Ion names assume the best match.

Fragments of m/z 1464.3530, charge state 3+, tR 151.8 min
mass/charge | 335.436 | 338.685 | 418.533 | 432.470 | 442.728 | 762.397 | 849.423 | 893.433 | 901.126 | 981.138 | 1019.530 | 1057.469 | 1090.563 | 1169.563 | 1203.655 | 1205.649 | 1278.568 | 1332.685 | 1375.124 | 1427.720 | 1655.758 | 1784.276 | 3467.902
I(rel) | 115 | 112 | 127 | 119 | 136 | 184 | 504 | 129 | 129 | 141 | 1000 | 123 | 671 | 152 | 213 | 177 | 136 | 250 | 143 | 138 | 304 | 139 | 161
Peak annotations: 762.397: y7; 849.423: y8 +S; 1019.530: y10 +GL; 1090.563: y11 +A; 1203.655: y12 +L; 1332.685: y13 +E; 1169.563: b10; 1655.758: b14
What it could be: {"YLGQEEAQHIDEELFSEYGFSVDQLMELAGLSC(cam)ATAIAR": "low"}
Observed mass: 4390.037 Da

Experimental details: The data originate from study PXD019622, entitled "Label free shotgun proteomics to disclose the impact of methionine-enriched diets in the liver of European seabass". The biological source of the sample is Dicentrarchus labrax. Protease: trypsin. MS used: Q Exactive.